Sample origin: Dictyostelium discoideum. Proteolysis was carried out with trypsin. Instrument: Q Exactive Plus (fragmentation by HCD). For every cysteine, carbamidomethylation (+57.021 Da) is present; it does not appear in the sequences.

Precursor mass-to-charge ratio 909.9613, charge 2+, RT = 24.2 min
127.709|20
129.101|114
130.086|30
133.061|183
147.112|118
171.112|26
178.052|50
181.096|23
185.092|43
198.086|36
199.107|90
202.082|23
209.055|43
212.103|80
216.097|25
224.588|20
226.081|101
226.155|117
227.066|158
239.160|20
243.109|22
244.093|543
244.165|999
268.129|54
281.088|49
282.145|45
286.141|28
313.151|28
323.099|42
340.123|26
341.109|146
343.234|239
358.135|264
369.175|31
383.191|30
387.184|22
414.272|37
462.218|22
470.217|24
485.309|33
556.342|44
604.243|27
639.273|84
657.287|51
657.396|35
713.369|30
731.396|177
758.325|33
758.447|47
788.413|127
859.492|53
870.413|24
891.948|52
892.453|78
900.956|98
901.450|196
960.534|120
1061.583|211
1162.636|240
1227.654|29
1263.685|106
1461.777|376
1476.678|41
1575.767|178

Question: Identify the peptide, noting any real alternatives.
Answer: DQNPTTTTTTTTAAAVPK
Estimated probability: 99%

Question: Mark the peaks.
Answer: 129.10 y1-H2O; 130.09 y1-NH3; 147.11 y1; 171.11 int(AV); 181.10 int(PT-H2O); 199.11 int(PT); 212.10 int(NP); 216.10 a2; 226.08 b2-H2O; 226.16 y2-H2O; 227.07 b2-NH3; 243.11 int(QN); 244.09 b2; 244.17 y2; 313.15 int(NPT); 340.12 b3-H2O; 341.11 b3-NH3; 343.23 y3; 358.14 b3; 414.27 y4; 485.31 y5; 556.34 y6; 639.27 b6-H2O; 657.29 b6; 657.40 y7; 731.40 y15++; 758.33 b7; 758.45 y8; 788.41 y16++; 859.49 y9; 900.96 precursor-H2O++; 901.45 precursor-NH3++; 960.53 y10; 1061.58 y11; 1162.64 y12; 1263.69 y13; 1461.78 y15; 1476.68 b15; 1575.77 b16

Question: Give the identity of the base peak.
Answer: That's y2 at m/z 244.165, in other words the last 2 residues (PK), charge 1+.